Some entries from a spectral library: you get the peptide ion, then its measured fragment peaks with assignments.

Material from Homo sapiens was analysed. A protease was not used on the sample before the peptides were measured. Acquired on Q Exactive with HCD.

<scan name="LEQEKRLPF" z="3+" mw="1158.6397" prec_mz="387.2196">
<mass>129.066 129.102 130.086 131.070 132.102 133.086 136.075 147.076 147.112 157.133 159.076 166.086 170.118 175.096 175.119 177.112 181.097 182.081 185.129 185.165 197.128 198.087 199.180 200.139 201.123 212.102 215.139 221.138 227.060 230.114 239.149 240.098 240.134 241.082 242.047 243.134 258.108 260.057 263.139 267.016 268.063 283.175 285.066 293.032 311.082 311.669 317.068 323.041 327.201 328.084 330.713 337.202 341.051 354.214 368.212 369.084 369.141 369.247 369.716 371.227 375.698 377.218 392.720 395.233 418.241 427.250 427.748 432.239 437.274 440.256 441.246 450.258 450.752 451.248 459.264 459.784 491.778 500.780 501.304 506.266 514.779 523.784 528.229 532.323 536.335 536.836 563.217 581.228 624.380 636.311 638.364 653.334 660.419 671.344 701.328 738.424 749.394 766.418 784.428 789.461</mass>
<i>9 24 3 2 10 100 17 4 4 3 2 4 2 2 3 46 2 2 2 6 5 2 2 3 5 3 21 6 4 2 5 10 3 3 3 7 6 4 30 5 2 7 2 4 2 2 5 4 7 8 4 5 5 3 2 3 2 7 3 87 3 2 2 3 5 2 3 3 3 3 6 29 33 12 9 2 3 3 2 9 71 55 6 9 15 16 3 2 2 2 2 3 13 3 2 4 2 4 4 18</i>
<ion>"" "" "" "" "" "" "" "" "" "" "" "y1" "" "" "" "" "" "" "" "" "" "" "" "" "" "" "a2" "" "" "" "" "" "" "" "" "b2" "" "" "y2" "" "" "" "" "" "" "" "" "" "" "" "y5 2+" "" "" "" "" "" "" "" "" "" "" "" "b6 2+" "y6 2+" "" "" "" "" "" "b7-H2O 2+" "" "y7-H2O 2+" "y7-NH3 2+" "" "y7 2+" "" "" "" "" "" "y8-H2O 2+" "y8 2+" "" "y4" "" "" "" "" "" "" "" "" "y5" "" "" "" "" "b6-H2O" "b6" "y6"</ion>
</scan>
Probability: 0.99

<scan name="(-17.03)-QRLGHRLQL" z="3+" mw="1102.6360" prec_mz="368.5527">
<mass>115.086 119.049 120.081 129.102 130.049 130.086 132.102 136.075 156.077 165.055 173.128 183.149 189.123 197.129 201.123 209.092 225.123 226.155 235.142 242.150 243.134 244.474 260.160 260.648 268.141 268.651 270.191 272.136 272.836 274.158 277.163 282.169 287.844 288.155 295.840 309.847 315.158 315.522 316.186 319.178 324.854 325.184 325.693 330.857 330.880 333.707 334.202 336.636 343.193 344.703 345.196 347.542 348.868 352.209 353.216 353.546 353.704 357.204 357.692 362.215 362.877 363.241 366.206 375.213 400.237 408.751 410.247 414.236 422.257 422.748 431.262 435.197 438.245 445.792 464.267 469.751 469.796 472.779 473.774 478.263 478.760 486.777 495.782 512.318 520.285 529.344 535.299 543.812 548.282 559.308 561.337 574.320 575.302 576.336 592.331 633.372 661.364 706.401 714.377 764.408</mass>
<i>3 7 12 11 3 3 39 14 5 4 2 5 3 6 3 3 3 2 3 9 8 19 2 5 10 2 2 2 27 37 2 7 14 5 2 3 2 96 7 10 38 48 2 31 2 2 9 2 2 2 7 15 2 2 3 3 2 3 12 2 100 2 65 2 4 16 5 8 6 28 11 8 7 3 6 3 2 36 9 9 10 78 16 8 9 10 5 3 29 4 2 2 4 3 4 3 5 2 4 3</i>
<ion>"" "" "" "" "" "" "y1" "" "" "" "" "" "" "" "" "" "" "" "" "y2-H2O" "y2-NH3" "" "y2" "" "b2" "" "" "" "" "" "" "" "" "b5 2+" "" "" "" "" "" "" "" "" "" "" "" "y5 2+" "" "" "" "" "" "" "" "" "" "" "y6-NH3 2+" "b6-H2O 2+" "b6-NH3 2+" "y6 2+" "p-NH3 3+" "" "b6 2+" "" "" "" "y7-NH3 2+" "b7-NH3 2+" "" "b7 2+" "" "" "b4" "" "" "" "" "" "" "b8-NH3 2+" "b8-NH3 2+ M+1" "b8 2+" "" "y4-NH3" "" "y4" "" "" "" "" "" "" "b5" "" "" "" "" "y6-NH3" "b6-NH3" ""</ion>
</scan>
Probability: 0.99

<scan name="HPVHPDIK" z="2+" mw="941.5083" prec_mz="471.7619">
<mass>101.071 102.055 110.067 110.071 119.049 120.081 129.102 130.086 132.102 136.075 138.066 147.113 156.077 166.053 169.133 173.128 175.098 184.073 197.128 201.123 202.109 207.124 209.140 213.087 214.155 217.082 220.108 229.118 230.104 234.135 235.119 237.090 237.135 242.186 243.171 245.077 247.131 249.992 254.161 258.098 260.197 265.129 268.003 275.125 276.008 288.007 288.182 298.167 300.182 306.193 316.177 320.603 321.105 326.024 326.171 332.135 333.161 334.187 342.167 344.034 350.146 359.213 371.226 371.560 375.223 384.711 391.742 398.709 402.188 403.232 405.740 407.719 414.746 415.753 416.233 425.241 443.251 449.213 453.235 454.233 454.267 457.751 458.244 462.755 463.226 463.263 546.267 591.325 606.886 609.335 631.358 659.350 665.315 683.326 708.403 768.414 778.399 787.444 796.409 805.456</mass>
<i>2 1 2 100 15 3 24 8 2 5 8 23 3 2 5 2 2 6 4 2 7 4 2 8 2 2 2 2 3 9 34 4 5 4 2 6 3 8 2 2 38 8 8 7 2 2 4 2 2 3 80 1 2 2 4 2 2 37 16 10 7 1 2 2 2 3 2 2 7 8 2 9 1 2 2 15 23 3 20 4 2 4 2 10 1 3 9 4 1 8 2 3 16 9 4 2 2 1 3 26</i>
<ion>"" "" "" "imm. H" "" "" "y1-H2O" "y1-NH3" "" "" "" "y1" "" "" "int(PV-CO)" "" "" "" "int(PV)" "int(DI-CO)" "" "a2" "int(VH-CO)" "int(PD)" "" "" "" "int(DI)" "" "" "b2" "" "int(VH)" "y2-H2O" "y2-NH3" "" "" "" "" "" "y2" "" "" "" "" "" "" "" "" "a3" "b3-H2O" "" "" "" "int(PDI)" "" "b6-H2O 2+" "b3" "b6 2+" "" "int(HPD)" "" "" "" "y3" "" "" "b7 2+" "" "y7 2+" "" "" "" "" "" "" "" "int(VHPD)" "b4-H2O" "" "y4-H2O" "" "" "p-H2O 2+" "int(HPDI)" "" "int(PVHPD)" "y5-H2O" "" "y5" "" "int(PVHPDI)" "b6-H2O" "b6" "y6" "a7" "b7-H2O" "y7-H2O" "b7" "y7"</ion>
</scan>
Probability: 0.99

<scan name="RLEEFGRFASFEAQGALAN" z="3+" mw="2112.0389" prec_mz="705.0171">
<mass>157.133 161.092 171.113 185.128 186.087 187.071 200.103 202.082 204.098 217.082 226.118 227.103 229.118 240.097 240.134 242.150 243.133 245.077 257.124 261.160 313.186 317.182 364.150 365.154 396.152 477.235 478.236 490.911 514.256 514.591 528.278 553.789 569.946 570.609 575.949 576.280 592.275 597.306 657.351 670.840 671.341 677.364 687.358 696.422 696.930 699.351 721.868 727.357 735.362 735.863 756.882 757.380 761.876 762.018 762.370 762.686 770.880 771.382 779.396 779.894 780.395 820.909 821.410 826.404 828.050 834.909 835.412 837.382 844.783 849.423 849.924 851.487 854.907 855.411 863.420 863.921 872.437 876.434 876.935 877.426 884.941 885.443 890.435 890.926 898.938 899.440 933.482 941.484 941.985 947.465 955.481 955.982 968.999 977.001 977.503 990.999 991.501 1134.011 1142.521 1255.574</mass>
<i>4 2 2 7 4 19 4 2 28 5 2 2 2 2 2 4 2 2 4 2 2 5 5 6 4 2 5 2 3 6 2 3 2 2 9 14 6 2 2 6 9 5 2 3 3 2 2 2 22 28 2 3 2 4 8 2 14 20 1 2 2 3 5 2 2 8 15 6 2 3 4 2 4 6 28 42 1 2 2 3 21 35 3 6 54 100 3 16 31 3 23 47 2 7 11 14 27 2 2 3</i>
<ion>"" "" "" "" "y2-H2O" "y2-NH3" "" "" "y2" "" "" "" "" "" "" "int(GAL)" "" "" "int(AQG)" "" "int(GALA)" "y3" "int(SFE)" "" "" "" "" "" "" "" "b4" "b9 2+" "" "" "" "" "" "b10 2+" "" "b11 2+" "b11 2+ M+1" "" "" "" "" "p-NH3 3+" "" "" "b12 2+" "b12 2+ M+1" "" "" "b13-H2O 2+" "" "b13-NH3 2+" "" "b13 2+" "b13 2+ M+1" "" "" "" "" "" "b14-NH3 2+" "" "b14 2+" "b14 2+ M+1" "" "" "" "" "" "b15-NH3 2+" "b15-NH3 2+ M+1" "b15 2+" "b15 2+ M+1" "" "" "" "" "" "" "" "" "b16 2+" "b16 2+ M+1" "" "" "" "" "b17 2+" "b17 2+ M+1" "" "" "" "b18 2+" "b18 2+ M+1" "" "" ""</ion>
</scan>
Probability: 0.99

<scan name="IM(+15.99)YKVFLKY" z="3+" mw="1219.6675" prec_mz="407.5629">
<mass>129.102 130.086 132.101 133.086 136.075 147.044 147.112 149.096 154.122 156.077 165.054 166.086 168.068 169.086 169.133 171.149 174.149 180.102 182.081 184.133 192.110 193.138 197.129 197.165 199.180 201.124 202.108 215.138 219.113 219.149 223.082 233.165 236.586 242.186 243.134 244.100 247.144 249.091 261.042 261.126 266.147 270.160 279.171 283.110 285.668 292.165 293.149 302.149 304.613 310.176 311.106 340.131 348.536 353.718 356.732 357.866 360.230 370.729 385.130 386.231 388.995 389.157 389.245 389.281 390.192 390.277 391.232 401.215 423.261 424.190 431.763 439.200 440.768 449.772 463.768 472.767 474.271 480.781 485.770 488.324 497.308 506.311 510.270 513.292 513.787 520.311 522.300 529.312 538.263 545.793 554.299 570.331 616.415 621.334 669.397 685.337 734.422 770.429 797.492 798.418</mass>
<i>100 3 4 2 38 4 4 2 2 3 11 2 2 3 3 2 4 25 15 2 2 3 3 4 2 2 2 2 3 2 2 3 2 10 2 2 4 2 4 8 2 2 2 4 2 8 2 2 8 16 4 10 2 2 4 2 3 2 6 10 2 3 4 2 2 2 3 2 6 2 5 2 2 3 5 4 2 7 2 4 3 4 2 2 4 3 6 2 4 2 11 7 2 2 6 6 6 2 7 10</i>
<ion>"" "" "" "" "imm. Y" "" "" "" "" "" "" "" "" "" "" "" "" "" "y1" "" "" "" "b2-CH4SO" "" "" "" "" "" "" "" "" "" "" "" "" "" "" "" "" "b2" "" "" "" "" "y4 2+" "y2-H2O" "y2-NH3" "" "" "y2" "" "" "" "" "" "" "int(VFL)" "" "" "p-CH4SO 3+" "" "" "" "" "" "" "int(YKV)" "" "y3" "b3" "" "int(M(+15.99)YK)" "" "" "" "" "" "y7 2+" "" "int(KVFL)" "" "" "" "" "" "" "y8-CH4SO 2+" "" "" "" "y8 2+" "y4" "" "" "y5" "" "b6-CH4SO" "a6" "y6" "b6"</ion>
</scan>
Probability: 0.99